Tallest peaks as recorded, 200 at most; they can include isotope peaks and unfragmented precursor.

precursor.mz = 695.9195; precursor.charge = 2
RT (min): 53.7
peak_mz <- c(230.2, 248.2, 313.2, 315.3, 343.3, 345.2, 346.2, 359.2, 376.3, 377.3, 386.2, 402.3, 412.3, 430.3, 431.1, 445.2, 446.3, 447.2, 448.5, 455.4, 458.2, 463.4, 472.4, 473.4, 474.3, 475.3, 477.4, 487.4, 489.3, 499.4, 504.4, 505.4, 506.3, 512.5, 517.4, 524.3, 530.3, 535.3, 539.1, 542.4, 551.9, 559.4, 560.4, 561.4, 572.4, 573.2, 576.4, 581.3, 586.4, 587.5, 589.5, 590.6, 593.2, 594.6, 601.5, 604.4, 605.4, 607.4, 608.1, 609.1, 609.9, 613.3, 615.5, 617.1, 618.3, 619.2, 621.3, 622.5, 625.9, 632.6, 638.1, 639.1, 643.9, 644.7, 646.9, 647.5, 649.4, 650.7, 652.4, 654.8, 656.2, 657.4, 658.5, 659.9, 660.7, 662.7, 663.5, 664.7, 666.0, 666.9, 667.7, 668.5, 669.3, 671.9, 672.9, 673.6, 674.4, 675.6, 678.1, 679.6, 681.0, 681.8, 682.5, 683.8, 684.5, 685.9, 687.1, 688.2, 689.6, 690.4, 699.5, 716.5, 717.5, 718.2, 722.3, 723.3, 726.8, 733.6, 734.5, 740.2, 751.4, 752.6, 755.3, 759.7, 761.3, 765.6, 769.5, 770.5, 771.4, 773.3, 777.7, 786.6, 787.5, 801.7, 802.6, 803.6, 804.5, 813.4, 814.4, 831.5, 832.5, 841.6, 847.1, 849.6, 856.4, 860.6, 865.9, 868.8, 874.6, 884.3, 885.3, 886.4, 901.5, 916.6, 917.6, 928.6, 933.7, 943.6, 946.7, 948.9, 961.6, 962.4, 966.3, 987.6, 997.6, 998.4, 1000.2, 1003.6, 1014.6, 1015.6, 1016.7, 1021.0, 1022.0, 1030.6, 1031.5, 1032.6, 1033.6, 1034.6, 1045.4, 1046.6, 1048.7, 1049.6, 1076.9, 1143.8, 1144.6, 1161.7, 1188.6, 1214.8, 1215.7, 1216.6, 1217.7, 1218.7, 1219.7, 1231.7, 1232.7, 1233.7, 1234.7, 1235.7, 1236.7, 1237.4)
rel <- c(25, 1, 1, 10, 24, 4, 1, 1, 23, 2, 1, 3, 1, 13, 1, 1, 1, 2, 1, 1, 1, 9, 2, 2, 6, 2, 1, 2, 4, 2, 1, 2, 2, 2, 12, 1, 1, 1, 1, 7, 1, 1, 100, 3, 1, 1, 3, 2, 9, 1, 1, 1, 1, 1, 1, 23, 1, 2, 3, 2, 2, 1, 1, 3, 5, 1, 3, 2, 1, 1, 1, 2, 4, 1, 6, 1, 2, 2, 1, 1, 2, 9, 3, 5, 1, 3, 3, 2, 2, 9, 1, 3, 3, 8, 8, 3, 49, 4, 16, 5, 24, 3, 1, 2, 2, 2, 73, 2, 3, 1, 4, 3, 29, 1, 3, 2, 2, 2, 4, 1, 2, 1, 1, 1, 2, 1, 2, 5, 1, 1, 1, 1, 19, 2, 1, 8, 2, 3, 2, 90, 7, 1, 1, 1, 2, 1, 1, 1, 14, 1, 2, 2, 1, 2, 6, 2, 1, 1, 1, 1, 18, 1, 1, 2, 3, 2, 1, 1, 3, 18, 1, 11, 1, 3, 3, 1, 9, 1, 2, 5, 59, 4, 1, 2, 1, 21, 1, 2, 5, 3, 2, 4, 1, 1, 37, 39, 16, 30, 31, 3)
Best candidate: [+229.1629]-LSSSLNPSK[+229.1629]
Confidence: very high
Formula: C55[13C]8H109N13[15N]2O19
Error: +0.8 ppm
Explained intensity: 54%
Protein match: Serine/threonine-protein kinase ATR (ATR, Q13535)
Residues: 434-442
Observed mass: 1389.824 Da
Order not fixed by the main ion series: none
Ions assigned:
- y1, 376.3
- y2, 463.4
- y3, 560.4
- y4, 674.4
- y5, 787.5
- y6, 874.6
- y7, 961.6
- y8, 1048.7
- b1, 343.3
- b2, 430.3
- b3, 517.4
- b4, 604.4
- b5, 717.5
- b6, 831.5
- b8, 1015.6
- y3-H2O, 542.4
- y4-NH3, 657.4
- y5-H2O, 769.5
- y5-NH3, 770.5
- y8-H2O, 1030.6
- b3-H2O, 499.4
- b4-H2O, 586.4
- b5-H2O, 699.5
- b6-H2O, 813.4
- b8-H2O, 997.6
- a1, 315.3
- a2, 402.3
- a3, 489.3
- a4, 576.4
- precursor-H2O^2, 687.1
- y1 iso1, 377.3
- b2 iso1, 431.1
- y3 iso1, 561.4
- b4-H2O iso1, 587.5
- b4 iso1, 605.4
- y4-NH3 iso1, 658.5
- y4 iso1, 675.6
- y5-NH3 iso1, 771.4
- b6 iso1, 832.5
- b8-H2O iso1, 998.4
- b8 iso1, 1016.7
- y8 iso1, 1049.6

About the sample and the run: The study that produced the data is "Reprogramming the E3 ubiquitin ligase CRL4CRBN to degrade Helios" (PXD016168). The biological material was derived from Homo sapiens. Sample details: run type: fraction series; strain: Jurkat; material: cells; health: T-cell acute lymphoblastic leukemia cell line; time: 4 hours; tmt channels: vehicle (DMSO) x3, ALV1 1 µM, ALV2 1 µM; fraction: 10. Digestion enzyme: trypsin. Spectra were acquired by CID fragmentation; the instrument was Orbitrap Fusion Lumos. Expect fragment mass errors of up to 0.5 m/z.